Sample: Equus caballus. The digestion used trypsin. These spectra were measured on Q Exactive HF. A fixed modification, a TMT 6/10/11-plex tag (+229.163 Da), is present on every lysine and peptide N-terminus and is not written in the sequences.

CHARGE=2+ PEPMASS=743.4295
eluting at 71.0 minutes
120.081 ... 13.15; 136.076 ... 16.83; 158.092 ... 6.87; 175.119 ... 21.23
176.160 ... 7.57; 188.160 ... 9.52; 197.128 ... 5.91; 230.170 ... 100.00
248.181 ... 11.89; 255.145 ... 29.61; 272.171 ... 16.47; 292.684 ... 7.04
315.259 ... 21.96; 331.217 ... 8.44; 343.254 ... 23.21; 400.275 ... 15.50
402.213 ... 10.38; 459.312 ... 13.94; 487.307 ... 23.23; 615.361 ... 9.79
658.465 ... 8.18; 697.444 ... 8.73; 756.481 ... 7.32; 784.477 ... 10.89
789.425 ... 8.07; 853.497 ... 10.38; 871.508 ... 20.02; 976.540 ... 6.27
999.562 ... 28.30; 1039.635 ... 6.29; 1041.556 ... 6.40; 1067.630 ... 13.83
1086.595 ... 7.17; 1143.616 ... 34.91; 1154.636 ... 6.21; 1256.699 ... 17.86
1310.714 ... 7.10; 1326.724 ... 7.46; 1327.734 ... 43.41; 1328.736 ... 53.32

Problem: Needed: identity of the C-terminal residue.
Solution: Arginine, i.e. R.

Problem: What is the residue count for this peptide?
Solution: Residue count: 12.

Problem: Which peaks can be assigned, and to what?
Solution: 175.119 (y1), 272.171 (y2), 615.361 (y5), 789.425 (y7), 999.562 (y9), 1086.595 (y10), 1143.616 (y11), 343.254 (b1), 400.275 (b2), 487.307 (b3), 697.444 (b5), 784.477 (b6), 871.508 (b7), 1067.630 (b9), 158.092 (y1-NH3), 255.145 (y2-NH3), 402.213 (y3-NH3), 853.497 (b7-H2O), 315.259 (a1), 459.312 (a3), 756.481 (a6), 1039.635 (a9), 197.128 (internal PV), 120.081 (imm(F)), 230.170 (whole tag)

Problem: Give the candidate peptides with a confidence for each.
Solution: LGSPLSSPVFPR (99%)

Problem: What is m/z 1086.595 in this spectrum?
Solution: For m/z 1086.595, the assignment is y10: the last 10 residues (SPLSSPVFPR), charge 1+.

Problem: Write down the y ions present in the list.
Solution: y1, y2, y5, y7, y9, y10 and y11.